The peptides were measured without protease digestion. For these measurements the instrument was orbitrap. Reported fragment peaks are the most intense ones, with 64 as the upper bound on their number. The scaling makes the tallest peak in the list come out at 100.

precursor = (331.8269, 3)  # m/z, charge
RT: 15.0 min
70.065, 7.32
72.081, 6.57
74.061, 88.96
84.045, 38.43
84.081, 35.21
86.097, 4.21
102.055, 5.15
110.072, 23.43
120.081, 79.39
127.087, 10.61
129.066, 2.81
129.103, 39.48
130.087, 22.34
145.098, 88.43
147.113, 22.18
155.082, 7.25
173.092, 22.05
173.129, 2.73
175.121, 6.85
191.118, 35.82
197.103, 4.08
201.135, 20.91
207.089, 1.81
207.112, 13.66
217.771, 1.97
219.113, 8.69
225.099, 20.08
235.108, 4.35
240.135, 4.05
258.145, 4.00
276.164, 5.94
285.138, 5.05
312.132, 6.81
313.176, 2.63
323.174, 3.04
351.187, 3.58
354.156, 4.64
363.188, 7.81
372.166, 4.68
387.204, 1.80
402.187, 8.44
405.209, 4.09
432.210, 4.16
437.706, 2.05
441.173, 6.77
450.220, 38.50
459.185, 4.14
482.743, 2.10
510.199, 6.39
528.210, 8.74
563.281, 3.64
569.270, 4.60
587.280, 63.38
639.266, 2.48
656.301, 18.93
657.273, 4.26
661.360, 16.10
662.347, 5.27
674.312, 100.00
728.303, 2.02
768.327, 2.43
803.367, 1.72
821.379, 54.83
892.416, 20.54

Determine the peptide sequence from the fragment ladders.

Since the precursor at m/z 331.8269 has charge 3+, its neutral mass is 992.459 Da.

Starting from water plus a proton (19.018), the y series reads from the C-terminus:
y1 147.113: +128.095 = K
y3 363.188: +216.075 = a gap (could be C + L/I, or D + T, or E + S, in either order)
y4 450.220: +87.032 = S
y5 587.280: +137.060 = H
y6 674.312: +87.032 = S
y7 821.379: +147.067 = F
y8 892.416: +71.037 = A
Subtracting the last y ion from MH+: 101.05 = T

These singly charged ions give only part of the sequence: TAFSHS{216.075}K.

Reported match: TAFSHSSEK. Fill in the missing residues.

216.075 = SE (calculated 216.075)
Whole peptide: calculated 992.456 Da, measured 992.459.

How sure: 0.99
Assignments:
ion	m/z
y1^2	74.061
imm(E-H2O)	84.045
imm(K-NH3)	84.081
imm(E)	102.055
imm(H)	110.072
imm(F)	120.081
y1-H2O	129.103
y1-NH3	130.087
a2	145.098
y1	147.113
b2-H2O	155.082
b2	173.092
int(AF-CO)	191.118
int(SH-CO)	197.103
int(SH-H2O)	207.089
int(FS-CO)	207.112
int(AF)	219.113
int(SH)	225.099
int(FS)	235.108
y2-H2O	258.145
y5-H2O^2	285.138
int(SHS)	312.132
int(FSH-H2O)	354.156
y3	363.188
int(FSH)	372.166
y7-H2O^2	402.187
y4-H2O	432.210
y8-H2O^2	437.706
int(HSSE)	441.173
y4	450.220
y5-H2O	569.270
y5	587.280
y6-H2O	656.301
y6	674.312
y7-H2O	803.367
y7	821.379
y8	892.416